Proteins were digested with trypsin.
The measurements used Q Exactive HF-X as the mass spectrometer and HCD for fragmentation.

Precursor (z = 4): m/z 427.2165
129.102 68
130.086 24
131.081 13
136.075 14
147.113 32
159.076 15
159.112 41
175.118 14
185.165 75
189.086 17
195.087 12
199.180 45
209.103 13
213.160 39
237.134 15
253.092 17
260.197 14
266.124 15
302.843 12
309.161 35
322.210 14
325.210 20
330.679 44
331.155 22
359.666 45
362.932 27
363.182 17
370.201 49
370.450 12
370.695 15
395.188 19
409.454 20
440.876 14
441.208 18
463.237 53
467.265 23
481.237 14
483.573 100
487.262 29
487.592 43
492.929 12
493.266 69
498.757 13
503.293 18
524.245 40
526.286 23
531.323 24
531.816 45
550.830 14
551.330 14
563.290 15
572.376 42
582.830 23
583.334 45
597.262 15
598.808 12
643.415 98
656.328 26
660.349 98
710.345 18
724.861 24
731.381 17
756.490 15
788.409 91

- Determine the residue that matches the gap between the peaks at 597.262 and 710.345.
  For a gap of 113.083, the match is leucine or isoleucine (L/I), with residue mass 113.084.

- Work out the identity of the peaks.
  129.102 is y1-18; 130.086 is y1-17; 131.081 is a2; 147.113 is y1; 159.076 is b2; 266.124 is internal-AHG; 309.161 is y8^3; 330.679 is y5^2; 362.932 is y13^4; 363.182 is y13^4 iso1; 409.454 is y15^4; 463.237 is y8^2; 483.573 is y13^3; 498.757 is y9^2; 597.262 is b6; 598.808 is y11^2; 656.328 is y12^2; 660.349 is y5; 710.345 is b7; 724.861 is y13^2; 731.381 is y6; 788.409 is y7

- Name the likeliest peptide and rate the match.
  ASVHDSLAHGAPMREK (prob. 99%)